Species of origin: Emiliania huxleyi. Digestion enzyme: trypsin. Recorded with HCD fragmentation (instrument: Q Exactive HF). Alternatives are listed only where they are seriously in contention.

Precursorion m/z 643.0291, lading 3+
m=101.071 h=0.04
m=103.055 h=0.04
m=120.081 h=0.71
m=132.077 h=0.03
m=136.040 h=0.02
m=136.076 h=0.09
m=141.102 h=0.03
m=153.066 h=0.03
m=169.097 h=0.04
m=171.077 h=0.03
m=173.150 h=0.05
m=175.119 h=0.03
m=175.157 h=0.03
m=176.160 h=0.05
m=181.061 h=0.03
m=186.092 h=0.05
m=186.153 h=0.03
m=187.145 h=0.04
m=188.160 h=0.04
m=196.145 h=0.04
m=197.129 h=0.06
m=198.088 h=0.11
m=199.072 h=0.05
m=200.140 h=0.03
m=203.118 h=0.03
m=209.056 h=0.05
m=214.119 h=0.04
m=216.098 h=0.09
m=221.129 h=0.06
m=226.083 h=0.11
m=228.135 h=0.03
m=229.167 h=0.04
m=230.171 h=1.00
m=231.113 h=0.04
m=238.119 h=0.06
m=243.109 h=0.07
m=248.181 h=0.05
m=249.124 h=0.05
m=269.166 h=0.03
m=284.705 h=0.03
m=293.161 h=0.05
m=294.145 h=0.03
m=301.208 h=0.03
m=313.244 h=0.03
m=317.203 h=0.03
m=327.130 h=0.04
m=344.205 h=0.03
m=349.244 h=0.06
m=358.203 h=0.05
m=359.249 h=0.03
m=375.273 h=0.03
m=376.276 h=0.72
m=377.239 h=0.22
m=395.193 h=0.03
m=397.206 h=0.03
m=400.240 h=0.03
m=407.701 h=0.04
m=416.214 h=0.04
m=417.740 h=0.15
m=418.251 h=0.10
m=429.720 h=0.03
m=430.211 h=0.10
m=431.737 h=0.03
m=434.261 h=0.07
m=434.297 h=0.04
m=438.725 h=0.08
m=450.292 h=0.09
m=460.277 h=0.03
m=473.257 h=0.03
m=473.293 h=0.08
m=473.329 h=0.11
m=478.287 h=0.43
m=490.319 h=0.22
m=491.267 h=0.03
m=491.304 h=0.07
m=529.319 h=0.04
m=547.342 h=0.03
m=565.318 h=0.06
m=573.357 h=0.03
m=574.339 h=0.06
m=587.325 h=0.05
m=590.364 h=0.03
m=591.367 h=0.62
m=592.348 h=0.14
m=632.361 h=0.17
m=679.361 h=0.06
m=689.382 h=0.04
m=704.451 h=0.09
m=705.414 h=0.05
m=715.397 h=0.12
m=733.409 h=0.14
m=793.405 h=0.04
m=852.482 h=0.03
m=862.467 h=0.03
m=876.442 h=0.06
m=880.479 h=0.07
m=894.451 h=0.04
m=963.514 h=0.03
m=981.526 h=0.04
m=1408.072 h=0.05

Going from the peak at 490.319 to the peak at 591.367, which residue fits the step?
The separation is 101.048, consistent with threonine (T) at residue mass 101.048.

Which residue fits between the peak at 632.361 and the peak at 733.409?
The gap equals 101.048 and corresponds to threonine (T), which has a residue mass of 101.048.

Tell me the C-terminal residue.
K = lysine.

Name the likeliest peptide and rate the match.
(tmt)-FTPGTFTNQITNK(tmt)
Match confidence: 0.99
Competing matches: n/a

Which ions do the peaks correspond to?
ion	m/z
imm Q	101.071
imm F	120.081
internal TN-H2O	198.088
internal TN	216.098
internal TF-CO	221.129
cleaved tag	230.171
internal TF-H2O	231.113
internal NQ	243.109
internal TF	249.124
a1	349.244
y1-NH3	359.249
y1	376.276
b1	377.239
a2	450.292
b2-H2O	460.277
y2-NH3	473.293
b2	478.287
y2	490.319
a3	547.342
y3-H2O	573.357
y3-NH3	574.339
y3	591.367
b4	632.361
y4	704.451
a5	705.414
b5-H2O	715.397
b5	733.409
a6	852.482
b6-H2O	862.467
b6	880.479
b7-H2O	963.514
b7	981.526

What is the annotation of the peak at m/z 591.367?
m/z 591.367 represents y3, namely the last 3 residues (TNK), charge 1+.

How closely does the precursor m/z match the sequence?
Theory gives m/z 643.0278; the error is then +2.0 ppm.

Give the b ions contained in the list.
b1, b2, b4, b5, b6 and b7.

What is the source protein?
Small ribosomal subunit protein uS2 (EHUX00137_LOCUS29396, R1E369), residues 103 to 115.